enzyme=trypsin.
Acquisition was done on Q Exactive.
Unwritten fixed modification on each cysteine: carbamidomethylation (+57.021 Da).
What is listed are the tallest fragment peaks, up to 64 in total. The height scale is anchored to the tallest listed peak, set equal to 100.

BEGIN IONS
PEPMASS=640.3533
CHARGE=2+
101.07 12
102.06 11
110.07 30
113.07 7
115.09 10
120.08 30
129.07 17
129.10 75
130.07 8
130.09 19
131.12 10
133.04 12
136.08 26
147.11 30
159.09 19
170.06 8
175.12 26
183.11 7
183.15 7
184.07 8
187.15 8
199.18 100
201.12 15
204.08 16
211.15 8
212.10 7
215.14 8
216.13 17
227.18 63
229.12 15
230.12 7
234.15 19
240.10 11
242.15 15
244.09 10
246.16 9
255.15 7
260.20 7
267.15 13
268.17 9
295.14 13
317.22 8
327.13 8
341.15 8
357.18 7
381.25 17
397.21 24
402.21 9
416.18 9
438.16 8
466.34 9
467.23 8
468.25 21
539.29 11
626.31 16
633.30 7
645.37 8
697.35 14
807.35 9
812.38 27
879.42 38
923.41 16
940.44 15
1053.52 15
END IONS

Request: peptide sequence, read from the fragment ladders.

The precursor's neutral mass is 1278.692 Da, given m/z 640.3533 and charge 2+.

y ladder from the C-terminus, baseline water + proton = 19.018:
y1 147.11: +128.09 = K
y2 234.15: +87.04 = S
y3 397.21: +163.06 = Y
y4 468.25: +71.04 = A
y5 539.29: +71.04 = A
y6 626.31: +87.02 = S
y7 697.35: +71.04 = A
y8 812.38: +115.03 = D
y9 940.44: +128.06 = Q
y10 1053.52: +113.08 = L/I
Subtract the last y ion from the whole peptide (MH+): 226.18 = a mass that would fit L/I + L/I

Together the steps give <gap 226.18>LQDASAAYSK, with each open stretch written as its mass. L stands for leucine or isoleucine, which have the same mass.

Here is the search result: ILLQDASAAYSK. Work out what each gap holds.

226.18: IL, 226.168 by calculation
Whole peptide: calculated 1278.682 Da, measured 1278.692.

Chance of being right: 0.90
Annotation: 101.07 [Q immonium], 129.10 [y1-H2O], 130.09 [y1-NH3], 136.08 [Y immonium], 147.11 [y1], 199.18 [a2], 212.10 [internal ASA-H2O], 216.13 [y2-H2O], 227.18 [b2], 230.12 [internal ASA], 234.15 [y2], 242.15 [internal LQ], 244.09 [internal QD], 357.18 [internal LQD], 397.21 [y3], 468.25 [y4], 539.29 [y5], 626.31 [y6], 697.35 [y7], 812.38 [y8], 923.41 [y9-NH3], 940.44 [y9], 1053.52 [y10]